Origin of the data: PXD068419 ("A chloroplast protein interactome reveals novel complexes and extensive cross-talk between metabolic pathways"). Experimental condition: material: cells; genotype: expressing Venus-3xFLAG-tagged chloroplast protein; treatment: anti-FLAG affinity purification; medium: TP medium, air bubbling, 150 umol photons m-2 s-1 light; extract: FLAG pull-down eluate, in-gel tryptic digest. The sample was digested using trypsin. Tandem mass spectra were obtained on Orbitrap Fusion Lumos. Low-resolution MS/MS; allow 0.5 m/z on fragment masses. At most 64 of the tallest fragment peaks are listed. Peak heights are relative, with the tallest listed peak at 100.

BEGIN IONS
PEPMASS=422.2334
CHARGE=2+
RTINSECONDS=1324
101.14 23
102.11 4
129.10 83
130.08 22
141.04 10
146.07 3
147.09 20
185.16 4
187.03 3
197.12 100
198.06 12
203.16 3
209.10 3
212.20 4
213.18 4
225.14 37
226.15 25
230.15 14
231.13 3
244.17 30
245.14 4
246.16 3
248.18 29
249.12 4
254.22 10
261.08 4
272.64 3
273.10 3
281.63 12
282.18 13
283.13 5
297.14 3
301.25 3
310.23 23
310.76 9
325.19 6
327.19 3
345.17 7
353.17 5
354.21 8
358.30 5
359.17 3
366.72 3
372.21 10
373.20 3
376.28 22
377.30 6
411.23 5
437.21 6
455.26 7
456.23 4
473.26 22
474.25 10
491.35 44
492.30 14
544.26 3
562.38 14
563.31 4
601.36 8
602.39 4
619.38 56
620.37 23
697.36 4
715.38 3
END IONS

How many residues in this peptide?
Its length is 8 residues.

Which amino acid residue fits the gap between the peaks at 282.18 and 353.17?
With a residue mass of 71.04, alanine (A) matches the gap of 70.99.

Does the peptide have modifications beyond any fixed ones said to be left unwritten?
Yes, list cyclisation to pyroglutamate on the N-terminus.

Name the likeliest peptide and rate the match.
- (pyro)-QLGADKTK - very strong, 99%

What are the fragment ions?
| m/z | ion |
|---|---|
| 129.10 | y1-H2O |
| 147.09 | y1 |
| 197.12 | a2 |
| 225.14 | b2 |
| 230.15 | y2-H2O |
| 248.18 | y2 |
| 254.22 | a3 |
| 281.63 | y5++ |
| 282.18 | b3 |
| 310.23 | y6++ |
| 325.19 | a4 |
| 353.17 | b4 |
| 358.30 | y3-H2O |
| 366.72 | y7++ |
| 376.28 | y3 |
| 377.30 | y3 iso1 |
| 473.26 | y4-H2O |
| 491.35 | y4 |
| 492.30 | y4 iso1 |
| 544.26 | y5-H2O |
| 562.38 | y5 |
| 563.31 | y5 iso1 |
| 601.36 | y6-H2O |
| 619.38 | y6 |
| 620.37 | y6 iso1 |
| 697.36 | b7 |
| 715.38 | y7-NH3 |

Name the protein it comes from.
Ocp3 (OCP3, B0F9V8), residues 267 to 274.

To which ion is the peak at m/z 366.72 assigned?
The signal at m/z 366.72 is annotated y7++: the last 7 residues (LGADKTK), charge 2+.

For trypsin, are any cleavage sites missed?
1 in total, after K6.